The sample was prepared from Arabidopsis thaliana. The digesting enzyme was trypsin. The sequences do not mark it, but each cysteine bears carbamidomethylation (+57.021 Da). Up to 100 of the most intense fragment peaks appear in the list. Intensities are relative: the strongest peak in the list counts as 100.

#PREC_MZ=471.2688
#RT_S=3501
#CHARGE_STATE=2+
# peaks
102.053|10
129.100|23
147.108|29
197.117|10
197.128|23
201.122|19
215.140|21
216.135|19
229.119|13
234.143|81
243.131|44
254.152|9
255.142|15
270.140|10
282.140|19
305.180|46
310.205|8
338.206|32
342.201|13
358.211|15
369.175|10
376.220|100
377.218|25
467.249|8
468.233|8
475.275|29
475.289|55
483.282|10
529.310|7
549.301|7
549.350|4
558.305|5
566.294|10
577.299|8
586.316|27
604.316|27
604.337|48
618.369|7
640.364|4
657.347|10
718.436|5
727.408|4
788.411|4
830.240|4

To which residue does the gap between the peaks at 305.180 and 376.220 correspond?
That is a gap of 71.040, so it matches alanine (A) (residue mass 71.037).

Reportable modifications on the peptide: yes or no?
Yes. On the peptide: cyclisation to pyroglutamate on the N-terminus.

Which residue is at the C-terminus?
K (lysine).

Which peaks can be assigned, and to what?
[(234.143, "y2 +SK"), (305.180, "y3 +A"), (376.220, "y4 +A"), (475.289, "y5 +V"), (604.337, "y6 +E"), (338.206, "b3 +(pyro)-QLL"), (467.249, "b4 +E"), (129.100, "y1-H2O"), (216.135, "y2-H2O"), (358.211, "y4-H2O"), (586.316, "y6-H2O"), (549.301, "b5-NH3"), (197.128, "a2"), (201.122, "EV-CO internal"), (215.140, "LE-CO internal"), (229.119, "EV internal"), (243.131, "LE internal"), (342.201, "LEV internal")]

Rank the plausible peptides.
(pyro)-QLLEVAASK
Conf.: very strong

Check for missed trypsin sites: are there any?
No missed sites.

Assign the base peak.
The peak at m/z 376.220 comes from y4, that is, the last 4 residues (AASK), charge 1+.